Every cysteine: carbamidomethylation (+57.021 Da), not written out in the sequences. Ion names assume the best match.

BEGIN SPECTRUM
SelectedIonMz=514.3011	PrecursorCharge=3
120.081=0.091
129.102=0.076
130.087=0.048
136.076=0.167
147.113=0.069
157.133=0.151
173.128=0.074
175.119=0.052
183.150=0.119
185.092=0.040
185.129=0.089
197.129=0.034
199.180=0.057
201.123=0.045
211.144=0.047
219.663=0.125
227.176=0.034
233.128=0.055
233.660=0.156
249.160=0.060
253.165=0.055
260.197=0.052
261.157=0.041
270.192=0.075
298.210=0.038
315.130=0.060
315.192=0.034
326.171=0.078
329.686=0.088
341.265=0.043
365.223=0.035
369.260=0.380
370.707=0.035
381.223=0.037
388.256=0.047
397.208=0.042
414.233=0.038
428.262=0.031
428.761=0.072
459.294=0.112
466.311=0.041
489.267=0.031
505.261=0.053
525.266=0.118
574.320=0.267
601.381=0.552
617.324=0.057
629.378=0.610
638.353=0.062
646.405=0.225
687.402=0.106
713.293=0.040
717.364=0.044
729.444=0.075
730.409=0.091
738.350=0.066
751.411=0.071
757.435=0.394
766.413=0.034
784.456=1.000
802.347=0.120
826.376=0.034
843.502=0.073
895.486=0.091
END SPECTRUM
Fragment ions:
* 147.113 = y1 +K
* 260.197 = y2 +L
* 388.256 = y3 +Q
* 459.294 = y4 +A
* 574.320 = y5 +D
* 687.402 = y6 +I
* 784.456 = y7 +P
* 270.192 = b2 +IR
* 369.260 = b3 +V
* 466.311 = b4 +P
* 233.660 = b4 2+
* 629.378 = b5 +Y
* 315.192 = b5 2+
* 757.435 = b6 +Q
* 129.102 = y1-H2O
* 130.087 = y1-NH3
* 895.486 = y8-NH3
* 253.165 = b2-NH3
* 370.707 = b6-NH3 2+
* 341.265 = a3
* 601.381 = a5
* 729.444 = a6
* 183.150 = PI-CO internal
* 197.129 = VP internal
* 211.144 = PI internal
* 315.130 = DAQ internal
* 326.171 = PID internal
* 397.208 = PIDA internal
* 525.266 = PIDAQ internal
* 638.353 = PIDAQL internal
* 136.076 = Y immonium
Suggested sequence: IRVPYQPIDAQLK
Reliability: almost certain
Calculated monoisotopic mass: 1539.8773 Da
Bond coverage: 11 of 12
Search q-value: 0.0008
Order not shown by the fragments: I1-R2

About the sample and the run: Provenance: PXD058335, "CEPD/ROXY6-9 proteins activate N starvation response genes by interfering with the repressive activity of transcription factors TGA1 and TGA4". Sample: Arabidopsis thaliana. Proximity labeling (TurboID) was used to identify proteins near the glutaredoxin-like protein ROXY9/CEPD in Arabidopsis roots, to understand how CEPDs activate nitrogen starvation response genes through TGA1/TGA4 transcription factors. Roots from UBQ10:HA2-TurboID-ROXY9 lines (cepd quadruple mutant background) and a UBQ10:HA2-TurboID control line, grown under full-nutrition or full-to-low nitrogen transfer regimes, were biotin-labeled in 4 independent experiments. The peptides result from digestion with trypsin. Instrument = Q Exactive HF. The peak lists were processed by MaxQuant, which moves fragments of known charge to their 1+ m/z.